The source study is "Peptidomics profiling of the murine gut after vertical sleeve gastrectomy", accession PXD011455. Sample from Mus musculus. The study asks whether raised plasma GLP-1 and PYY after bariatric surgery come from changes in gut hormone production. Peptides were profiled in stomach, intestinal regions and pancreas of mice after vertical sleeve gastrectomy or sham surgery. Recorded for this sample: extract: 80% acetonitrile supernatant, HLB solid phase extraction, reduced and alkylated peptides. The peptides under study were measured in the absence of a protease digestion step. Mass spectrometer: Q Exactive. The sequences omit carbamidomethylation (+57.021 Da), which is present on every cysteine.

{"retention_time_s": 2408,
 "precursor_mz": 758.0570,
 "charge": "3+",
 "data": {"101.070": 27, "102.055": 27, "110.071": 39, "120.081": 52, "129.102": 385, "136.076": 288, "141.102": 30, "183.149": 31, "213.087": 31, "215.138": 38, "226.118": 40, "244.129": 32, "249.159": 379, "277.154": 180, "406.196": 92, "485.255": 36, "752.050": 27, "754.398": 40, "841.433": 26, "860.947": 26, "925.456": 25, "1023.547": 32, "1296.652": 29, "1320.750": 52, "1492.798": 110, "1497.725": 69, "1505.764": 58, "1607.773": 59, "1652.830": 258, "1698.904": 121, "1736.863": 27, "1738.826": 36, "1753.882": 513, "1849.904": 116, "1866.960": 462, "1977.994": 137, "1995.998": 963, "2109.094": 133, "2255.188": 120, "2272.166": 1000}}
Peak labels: 1320.750: y10 | 1492.798: y12 +GD | 1652.830: y13 +C | 1753.882: y14 +T | 1866.960: y15 +L | 1995.998: y16 +E | 2109.094: y17 +L | 277.154: b2 +YL | 406.196: b3 +E | 129.102: y1-H2O | 1736.863: y14-NH3 | 1977.994: y16-H2O | 249.159: a2 | 752.050: precursor-H2O³⁺ | 215.138: internal-LT | 101.070: imm. Q | 102.055: imm. E | 120.081: imm. F | 136.076: imm. Y
Hits:
* YLELTCGDQVCRQVFKKK (confidence 90%)
Chemical formula: C99H162N28O29S2
Bonds covered: 7 of 17
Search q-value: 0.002
Protein: Retinol-binding protein 2 (Rbp2, Q08652)
Precursor neutral mass: 2271.149 Da
Residues whose order the peaks leave open: G7-D8, Q9-K18